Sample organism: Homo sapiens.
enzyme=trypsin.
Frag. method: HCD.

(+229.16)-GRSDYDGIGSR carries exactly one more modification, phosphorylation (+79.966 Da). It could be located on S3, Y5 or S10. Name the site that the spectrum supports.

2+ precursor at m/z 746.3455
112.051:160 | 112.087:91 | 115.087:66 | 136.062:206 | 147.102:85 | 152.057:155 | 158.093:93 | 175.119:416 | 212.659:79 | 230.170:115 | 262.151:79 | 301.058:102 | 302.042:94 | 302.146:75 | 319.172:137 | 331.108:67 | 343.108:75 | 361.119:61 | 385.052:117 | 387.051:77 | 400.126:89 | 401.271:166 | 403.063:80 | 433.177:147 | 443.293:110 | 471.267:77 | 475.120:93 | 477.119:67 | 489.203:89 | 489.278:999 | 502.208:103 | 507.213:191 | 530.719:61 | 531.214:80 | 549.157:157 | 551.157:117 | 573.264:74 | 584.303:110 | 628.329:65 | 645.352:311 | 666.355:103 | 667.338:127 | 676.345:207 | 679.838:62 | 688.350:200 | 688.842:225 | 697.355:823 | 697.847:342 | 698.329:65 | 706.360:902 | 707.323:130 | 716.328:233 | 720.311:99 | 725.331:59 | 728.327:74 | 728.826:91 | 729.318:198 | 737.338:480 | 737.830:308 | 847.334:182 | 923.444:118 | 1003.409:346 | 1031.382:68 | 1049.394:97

The modification is on Y5: (+229.16)-GRSDY(+79.97)DGIGSR. The modification must be on Y5, not on S3, to fit b4+ at 645.352 and y7+ at 847.334. Take y3+ at 319.172, y5+ at 489.278 and b6+ at 1003.409: this evidence fits Y5 and not S10.

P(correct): 99%
Assignments:
  112.09 immonium R-NH3
  158.09 y1-NH3+
  175.12 y1+
  230.17 whole tag
  262.15 y2+
  302.15 y3-NH3+
  319.17 y3+
  443.29 b2+
  471.27 y5-H2O+
  489.28 y5+
  502.21 b6++
  530.72 b7++
  628.33 b4-NH3+
  645.35 b4+
  697.36 p-H3PO4++
  737.34 p-H2O++
  737.83 p-NH3++
  847.33 y7+
  1003.41 b6+
  1031.38 y9-H2O+
  1049.39 y9+